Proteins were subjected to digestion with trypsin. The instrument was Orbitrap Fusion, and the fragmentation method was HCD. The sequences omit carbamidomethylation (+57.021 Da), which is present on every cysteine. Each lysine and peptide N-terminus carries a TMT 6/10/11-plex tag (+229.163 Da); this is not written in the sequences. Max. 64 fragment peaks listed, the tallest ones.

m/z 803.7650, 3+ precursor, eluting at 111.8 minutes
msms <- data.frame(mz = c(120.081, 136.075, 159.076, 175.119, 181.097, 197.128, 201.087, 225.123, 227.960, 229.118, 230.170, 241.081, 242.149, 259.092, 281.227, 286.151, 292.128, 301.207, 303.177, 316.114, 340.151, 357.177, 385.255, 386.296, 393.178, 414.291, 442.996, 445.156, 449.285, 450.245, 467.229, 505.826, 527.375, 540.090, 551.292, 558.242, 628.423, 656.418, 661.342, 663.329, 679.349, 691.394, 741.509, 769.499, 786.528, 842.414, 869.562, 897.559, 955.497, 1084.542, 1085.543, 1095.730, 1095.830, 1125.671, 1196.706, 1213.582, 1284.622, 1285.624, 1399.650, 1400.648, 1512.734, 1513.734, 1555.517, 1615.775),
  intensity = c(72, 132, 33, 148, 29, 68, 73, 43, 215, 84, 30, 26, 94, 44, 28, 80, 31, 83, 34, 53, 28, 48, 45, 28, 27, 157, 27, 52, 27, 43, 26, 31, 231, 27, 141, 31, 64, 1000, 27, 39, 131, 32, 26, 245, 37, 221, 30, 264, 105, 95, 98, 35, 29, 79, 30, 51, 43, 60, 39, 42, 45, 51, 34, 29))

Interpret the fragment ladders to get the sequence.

Precursor m/z = 803.7650, charge = 3+, neutral mass = 2408.273 Da.

The y ions, taken from the C-terminus, build up from water plus a proton (19.018):
y1 175.119: +156.101 = R
y2 303.177: +128.058 = Q
y3 450.245: +147.068 = F
y4 551.292: +101.047 = T
y5 679.349: +128.057 = Q
y6 842.414: +163.065 = Y
y7 955.497: +113.083 = L/I
y8 1084.542: +129.045 = E
y9 1213.582: +129.040 = E
y10 1284.622: +71.040 = A
y11 1399.650: +115.028 = D
y12 1512.734: +113.084 = L/I
From the last y ion to the whole peptide (MH+): 896.55 = a gap that this step does not resolve

The b ladder begins at 1.007 (a proton) and is read from the N-terminus:
b1 301.207: +300.200 = A with the terminal +229.16
b2 414.291: +113.084 = L/I
b3 527.375: +113.084 = L/I
b4 656.418: +129.043 = E
b5 769.499: +113.081 = L/I
b6 897.559: +128.060 = Q
b8 1125.671: +228.112 = a gap consistent with D + L/I, or E + V, or M + P
b9 1196.706: +71.035 = A

matched_peptide = ALLELQLDAEELYQTFQR; calculated_mass = 2408.279 Da. The mass differences alone cannot distinguish L from I.

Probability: 99%
Peak labels: immonium F at 120.08, immonium Y at 136.08, y1 at 175.12, int. AE at 201.09, int. LD at 229.12, cleaved tag at 230.17, int. EE-18 at 241.08, int. LQ at 242.15, int. EE at 259.09, y2-17 at 286.15, int. YQ at 292.13, b1 at 301.21, y2 at 303.18, int. DAE at 316.11, int. QLD at 357.18, a2 at 386.30, int. YQT at 393.18, b2 at 414.29, int. DAEE at 445.16, y3 at 450.25, b3 at 527.38, y4 at 551.29, a4 at 628.42, b4 at 656.42, y5-18 at 661.34, y5 at 679.35, a5 at 741.51, b5 at 769.50, y6 at 842.41, a6 at 869.56, b6 at 897.56, y7 at 955.50, y8 at 1084.54, y8 13C at 1085.54, b8 at 1125.67, b9 at 1196.71, y9 at 1213.58, y10 at 1284.62, y10 13C at 1285.62, y11 at 1399.65, y11 13C at 1400.65, y12 at 1512.73, y12 13C at 1513.73